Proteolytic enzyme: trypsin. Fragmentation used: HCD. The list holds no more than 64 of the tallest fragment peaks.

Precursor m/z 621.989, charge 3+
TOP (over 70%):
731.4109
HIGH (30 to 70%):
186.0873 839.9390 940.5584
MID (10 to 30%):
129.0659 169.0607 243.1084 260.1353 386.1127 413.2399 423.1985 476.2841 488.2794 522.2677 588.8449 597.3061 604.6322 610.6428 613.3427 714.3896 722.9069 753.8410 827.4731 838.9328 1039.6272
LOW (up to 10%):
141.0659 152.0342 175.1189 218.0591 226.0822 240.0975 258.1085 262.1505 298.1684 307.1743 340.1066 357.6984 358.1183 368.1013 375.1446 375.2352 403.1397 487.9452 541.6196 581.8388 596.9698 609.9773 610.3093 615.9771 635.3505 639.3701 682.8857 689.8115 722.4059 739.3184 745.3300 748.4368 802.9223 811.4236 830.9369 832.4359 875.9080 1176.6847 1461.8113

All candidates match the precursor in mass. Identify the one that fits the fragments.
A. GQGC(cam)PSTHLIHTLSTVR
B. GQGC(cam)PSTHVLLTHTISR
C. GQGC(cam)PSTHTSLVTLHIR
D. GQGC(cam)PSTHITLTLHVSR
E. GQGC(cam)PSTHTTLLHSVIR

Pick B, GQGC(cam)PSTHVLLTHTISR. b and y ions matched in the spectrum: 14 for A, 22 for B, 13 for C, 14 for D and 13 for E.

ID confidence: 99%
Peak labels: y13^2 (731.4109); y15^2 (839.9390); b2 (186.0873); y8 (940.5584); y7 (827.4731); y6 (714.3896); b2-17 (169.0607); y4 (476.2841); y5 (613.3427); y9 (1039.6272); b3 (243.1084); y13-18^2 M+1 (722.9069); int. PSTHV (522.2677); int. PSTH (423.1985); y10^2 (588.8449); b4-17 (386.1127); y14^2 (811.4236); y15-18^2 (830.9369); y5^2 (307.1743); y12^2 (682.8857); int. GC(cam) (218.0591); int. PSTHVL (635.3505); y13-18^2 (722.4059); y10 (1176.6847); b4 (403.1397); y1 (175.1189); y2 (262.1505); b3-17 (226.0822); y11^2 (639.3701); y3 (375.2352); y13 (1461.8113); y6^2 (357.6984); a4 (375.1446); y5-18^2 (298.1684)